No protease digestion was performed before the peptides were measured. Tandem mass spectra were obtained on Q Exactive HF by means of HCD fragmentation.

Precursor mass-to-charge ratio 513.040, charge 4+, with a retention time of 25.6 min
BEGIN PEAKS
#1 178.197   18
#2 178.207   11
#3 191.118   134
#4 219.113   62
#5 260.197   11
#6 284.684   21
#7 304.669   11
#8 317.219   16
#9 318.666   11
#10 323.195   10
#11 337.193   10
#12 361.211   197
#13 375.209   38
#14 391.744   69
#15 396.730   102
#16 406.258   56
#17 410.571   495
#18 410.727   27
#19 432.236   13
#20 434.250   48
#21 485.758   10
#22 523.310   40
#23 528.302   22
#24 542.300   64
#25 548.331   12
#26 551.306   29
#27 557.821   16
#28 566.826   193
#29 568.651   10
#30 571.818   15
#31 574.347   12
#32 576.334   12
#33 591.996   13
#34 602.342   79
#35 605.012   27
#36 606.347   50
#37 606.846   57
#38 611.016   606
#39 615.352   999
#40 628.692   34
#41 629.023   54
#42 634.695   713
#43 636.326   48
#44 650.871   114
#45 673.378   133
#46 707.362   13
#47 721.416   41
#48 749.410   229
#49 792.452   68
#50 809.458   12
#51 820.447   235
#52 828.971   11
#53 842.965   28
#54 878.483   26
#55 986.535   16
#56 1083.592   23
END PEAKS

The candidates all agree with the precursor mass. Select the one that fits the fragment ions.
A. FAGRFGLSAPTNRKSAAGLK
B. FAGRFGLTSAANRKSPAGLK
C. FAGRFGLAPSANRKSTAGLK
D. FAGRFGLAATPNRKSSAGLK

FAGRFGLAPSANRKSTAGLK, candidate C.

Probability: 0.99
Fragment ions:
- 260.197: y2
- 317.219: y3
- 576.334: y6
- 523.310: y10 2+
- 566.826: y11 2+
- 615.352: y12 2+
- 410.571: y12 3+
- 650.871: y13 2+
- 434.250: y13 3+
- 809.458: y16 2+
- 611.016: y18 3+
- 634.695: y19 3+
- 219.113: b2
- 432.236: b4
- 636.326: b6
- 318.666: b6 2+
- 749.410: b7
- 375.209: b7 2+
- 820.447: b8
- 410.727: b8 2+
- 557.821: y11-H2O 2+
- 606.347: y12-H2O 2+
- 606.846: y12-NH3 2+
- 191.118: a2
- 721.416: a7
- 792.452: a8